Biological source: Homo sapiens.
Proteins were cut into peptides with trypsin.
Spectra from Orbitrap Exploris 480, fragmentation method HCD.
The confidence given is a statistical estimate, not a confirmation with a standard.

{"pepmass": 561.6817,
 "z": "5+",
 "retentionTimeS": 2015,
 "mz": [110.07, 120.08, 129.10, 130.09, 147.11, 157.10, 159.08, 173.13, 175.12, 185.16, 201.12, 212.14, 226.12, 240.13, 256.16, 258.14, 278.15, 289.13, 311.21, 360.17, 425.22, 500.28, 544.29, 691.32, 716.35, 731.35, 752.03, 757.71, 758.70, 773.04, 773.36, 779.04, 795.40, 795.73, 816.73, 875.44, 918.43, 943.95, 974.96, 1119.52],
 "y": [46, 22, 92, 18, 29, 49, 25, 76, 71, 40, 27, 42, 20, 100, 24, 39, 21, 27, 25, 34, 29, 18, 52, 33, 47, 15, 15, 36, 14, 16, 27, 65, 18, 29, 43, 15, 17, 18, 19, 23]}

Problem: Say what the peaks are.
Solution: 240.13 b3-H2O; 129.10 a2; 173.13 int TV-CO; 779.04 y20(3+); 157.10 b2; 716.35 y12(2+); 110.07 Imm-H; 816.73 y21(3+); 258.14 b3; 691.32 y5; 147.11 y1; 425.22 y3; 201.12 int TV; 159.08 int GT; 1119.52 y9; 120.08 Imm-F; 278.15 y2; 974.96 y16(2+); 130.09 y1-NH3; 918.43 y15(2+); 875.44 y7

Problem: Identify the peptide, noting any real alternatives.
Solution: VGTVIGSNKLEQM[Oxidation]PSKEDAIEHFMK
Conf.: 0.99

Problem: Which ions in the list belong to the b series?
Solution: b2 and b3.